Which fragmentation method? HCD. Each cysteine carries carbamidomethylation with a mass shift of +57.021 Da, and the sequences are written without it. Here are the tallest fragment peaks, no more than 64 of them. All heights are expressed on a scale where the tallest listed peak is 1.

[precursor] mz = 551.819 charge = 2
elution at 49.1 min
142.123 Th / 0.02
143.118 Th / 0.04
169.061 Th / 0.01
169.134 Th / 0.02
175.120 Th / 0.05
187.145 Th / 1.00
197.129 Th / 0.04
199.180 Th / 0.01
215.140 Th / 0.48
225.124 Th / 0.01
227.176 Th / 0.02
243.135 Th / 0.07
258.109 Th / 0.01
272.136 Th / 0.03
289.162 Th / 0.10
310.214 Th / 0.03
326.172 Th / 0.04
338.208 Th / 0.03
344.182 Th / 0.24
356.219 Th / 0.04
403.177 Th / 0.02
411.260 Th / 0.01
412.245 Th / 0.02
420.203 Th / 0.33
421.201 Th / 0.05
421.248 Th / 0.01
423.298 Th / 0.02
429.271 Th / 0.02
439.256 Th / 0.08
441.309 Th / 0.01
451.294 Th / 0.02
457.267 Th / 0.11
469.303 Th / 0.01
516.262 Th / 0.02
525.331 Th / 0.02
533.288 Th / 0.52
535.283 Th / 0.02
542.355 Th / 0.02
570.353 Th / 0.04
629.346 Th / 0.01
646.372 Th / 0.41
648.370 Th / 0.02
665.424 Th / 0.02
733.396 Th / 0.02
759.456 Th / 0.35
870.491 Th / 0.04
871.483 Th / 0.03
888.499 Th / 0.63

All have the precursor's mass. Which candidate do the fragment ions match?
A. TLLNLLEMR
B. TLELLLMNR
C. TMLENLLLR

Selected: B, TLELLLMNR.

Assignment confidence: almost certain
Annotated peaks:
* 175.120 = y1+ +R
* 289.162 = y2+ +N
* 420.203 = y3+ +M
* 533.288 = y4+ +L
* 646.372 = y5+ +L
* 759.456 = y6+ +L
* 888.499 = y7+ +E
* 215.140 = b2+ +TL
* 344.182 = b3+ +E
* 457.267 = b4+ +L
* 570.353 = b5+ +L
* 272.136 = y2-NH3+
* 403.177 = y3-NH3+
* 516.262 = y4-NH3+
* 629.346 = y5-NH3+
* 870.491 = y7-H2O+
* 197.129 = b2-H2O+
* 326.172 = b3-H2O+
* 439.256 = b4-H2O+
* 665.424 = b6-H2O+
* 187.145 = a2+
* 429.271 = a4+
* 542.355 = a5+
* 199.180 = internal-LL-CO
* 225.124 = internal-LE-H2O
* 227.176 = internal-LL
* 243.135 = internal-LE
* 338.208 = internal-LEL-H2O
* 356.219 = internal-LEL
* 469.303 = internal-LELL